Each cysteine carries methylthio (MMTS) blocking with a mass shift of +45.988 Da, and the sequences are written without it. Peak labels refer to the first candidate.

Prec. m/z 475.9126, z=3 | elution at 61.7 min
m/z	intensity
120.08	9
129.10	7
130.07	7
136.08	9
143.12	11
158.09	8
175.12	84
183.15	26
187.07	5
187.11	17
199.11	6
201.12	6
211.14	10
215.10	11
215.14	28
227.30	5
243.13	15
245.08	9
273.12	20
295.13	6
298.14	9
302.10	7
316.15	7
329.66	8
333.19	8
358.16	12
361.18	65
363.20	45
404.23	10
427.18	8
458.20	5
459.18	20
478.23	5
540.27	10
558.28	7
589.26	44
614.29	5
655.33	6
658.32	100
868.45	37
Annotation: y1-NH3 = 158.09 | y1 = 175.12 | internal PI-CO = 183.15 | internal DV-CO = 187.11 | internal TP = 199.11 | internal VT = 201.12 | internal PI = 211.14 | internal DV = 215.10 | a2 = 215.14 | b2 = 243.13 | internal ED = 245.08 | internal DVT-H2O = 298.14 | internal DVT = 316.15 | y6++ = 329.66 | b3 = 358.16 | y3 = 363.20 | y4 = 478.23 | b5-H2O = 540.27 | b5 = 558.28 | b6 = 655.33 | y6 = 658.32 | y8 = 868.45
Candidate sequences: {"IEDVTPIPT[Dehydrated]DSTR": 0.85, "something else": 0.15}
Mods: dehydration on T9
Theoretical neutral mass: 1424.7147 Da
Share of listed intensity explained: 65%
Cleavages seen: 8 of 12
Precursor neutral mass: 1424.716 Da
Residues the ladder does not order: I1-E2, V4-T5, P8-T9, S11-T12

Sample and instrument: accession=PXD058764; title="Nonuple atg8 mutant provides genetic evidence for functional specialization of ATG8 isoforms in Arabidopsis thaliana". Species of origin: Arabidopsis thaliana. The sample: strain: Col-0; material: seedlings, 7-day-old; extract: streptavidin pull-down of biotinylated proteins, on-bead trypsin digest. Digestion of the proteins employed trypsin. The spectra come from Orbitrap Exploris 480, and fragmentation was by HCD.